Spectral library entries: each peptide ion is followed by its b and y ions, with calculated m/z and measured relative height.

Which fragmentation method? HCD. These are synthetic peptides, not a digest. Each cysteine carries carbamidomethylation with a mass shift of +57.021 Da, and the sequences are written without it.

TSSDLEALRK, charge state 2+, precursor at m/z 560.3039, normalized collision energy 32
147.11	7	y1
189.09	65	b2
276.12	2	b3
303.21	15	y2
365.23	20	y6++
391.15	29	b4
416.30	18	y3
422.75	13	y7++
466.26	69	y8++
487.34	64	y4
504.23	7	b5
509.78	58	y9++
616.38	95	y5
633.27	2	b6
729.46	62	y6
844.49	44	y7
931.52	100	y8
973.49	4	b9
1018.55	16	y9

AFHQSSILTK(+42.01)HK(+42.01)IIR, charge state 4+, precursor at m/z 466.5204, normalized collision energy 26
175.12	8	y1
288.20	5	y2
327.21	3	y7+++
329.65	1	b6++
354.73	9	y5++
356.17	6	b3
364.90	11	y8+++
401.29	6	y3
439.78	20	y6++
484.23	5	b4
490.31	71	y7++
546.85	100	y8++
548.99	7	y13+++
571.26	4	b5
571.39	10	y4
598.01	9	y14+++
603.39	19	y9++
646.91	6	y10++
658.29	21	b6
690.42	1	y11++
708.45	19	y5
771.38	8	b7
878.56	5	y6
979.60	3	y7

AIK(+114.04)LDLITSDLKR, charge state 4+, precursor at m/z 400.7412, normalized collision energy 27
175.12	10	y1
185.13	17	b2
208.65	16	y3++
214.14	4	b3++
266.17	3	y4++
278.17	2	y7+++
303.21	8	y2
309.68	17	y5++
328.19	3	b5++
360.21	97	y6++
416.30	16	y3
416.75	49	y7++
427.27	22	b3
472.61	9	y11+++
473.29	21	y8++
510.31	2	y12+++
530.80	19	y9++
531.32	30	y4
540.35	3	b4
587.35	8	y10++
618.36	59	y5
655.38	17	b5
708.41	1	y11++
719.40	100	y6
768.46	13	b6
832.49	16	y7
945.57	2	y8
1060.60	1	y9